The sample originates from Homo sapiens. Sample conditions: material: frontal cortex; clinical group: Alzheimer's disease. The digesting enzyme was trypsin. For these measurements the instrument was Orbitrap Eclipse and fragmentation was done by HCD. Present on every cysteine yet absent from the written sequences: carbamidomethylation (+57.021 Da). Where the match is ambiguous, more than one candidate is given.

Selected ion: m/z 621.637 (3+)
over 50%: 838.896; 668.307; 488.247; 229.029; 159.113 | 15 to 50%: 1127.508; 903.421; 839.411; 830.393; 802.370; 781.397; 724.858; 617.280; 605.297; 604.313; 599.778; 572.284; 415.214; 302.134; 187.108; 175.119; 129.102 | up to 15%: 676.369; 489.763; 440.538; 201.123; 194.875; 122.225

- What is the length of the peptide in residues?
  17 residues.

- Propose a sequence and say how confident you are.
  * SVDLLHASHTGQEPSER (confidence 99%)

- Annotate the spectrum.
  y(1)	175.119
y(4)	488.247
y(5)	617.280
y(7)	802.370
y(8)	903.421
y(10)	1127.508
y(11)++	599.778
y(12)++	668.307
y(13)++	724.858
y(14)++	781.397
y(15)++	838.896
b(2)	187.108
b(3)	302.134
b(4)	415.214
y(15)-NH3++	830.393
a(2)	159.113

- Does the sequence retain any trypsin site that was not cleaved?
  Missed cleavages: none.